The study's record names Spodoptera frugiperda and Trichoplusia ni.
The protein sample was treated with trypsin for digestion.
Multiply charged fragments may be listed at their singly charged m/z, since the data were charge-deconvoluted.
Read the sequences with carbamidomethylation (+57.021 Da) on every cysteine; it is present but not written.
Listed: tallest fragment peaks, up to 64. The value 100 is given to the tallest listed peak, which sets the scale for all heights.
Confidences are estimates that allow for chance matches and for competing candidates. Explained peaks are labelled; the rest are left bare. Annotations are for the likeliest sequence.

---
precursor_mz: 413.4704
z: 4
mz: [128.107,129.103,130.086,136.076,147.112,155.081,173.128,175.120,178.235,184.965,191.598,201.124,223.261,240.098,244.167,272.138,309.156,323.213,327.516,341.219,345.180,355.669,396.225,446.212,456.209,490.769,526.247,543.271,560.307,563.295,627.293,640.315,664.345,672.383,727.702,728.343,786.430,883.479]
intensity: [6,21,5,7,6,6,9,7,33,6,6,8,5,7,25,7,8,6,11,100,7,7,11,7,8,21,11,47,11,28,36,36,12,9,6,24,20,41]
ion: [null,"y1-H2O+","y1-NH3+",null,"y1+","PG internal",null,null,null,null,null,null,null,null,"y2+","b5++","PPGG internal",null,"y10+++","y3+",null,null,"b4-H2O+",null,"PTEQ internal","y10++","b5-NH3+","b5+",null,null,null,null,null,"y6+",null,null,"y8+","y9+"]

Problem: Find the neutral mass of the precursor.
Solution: Multiplying (m/z − 1.00728) by 4 gives a neutral mass of 1649.852 Da.

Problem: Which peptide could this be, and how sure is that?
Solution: {"KSPTEQPPGGPPHPPK": "confident"}

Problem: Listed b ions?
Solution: b5.

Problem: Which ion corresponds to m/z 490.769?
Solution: m/z: 490.769 | Ion: y10++ | Description: the last 10 residues (PPGGPPHPPK), charge 2+

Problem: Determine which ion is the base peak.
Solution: Peak m/z 341.219 -> y3+: the last 3 residues (PPK), charge 1+.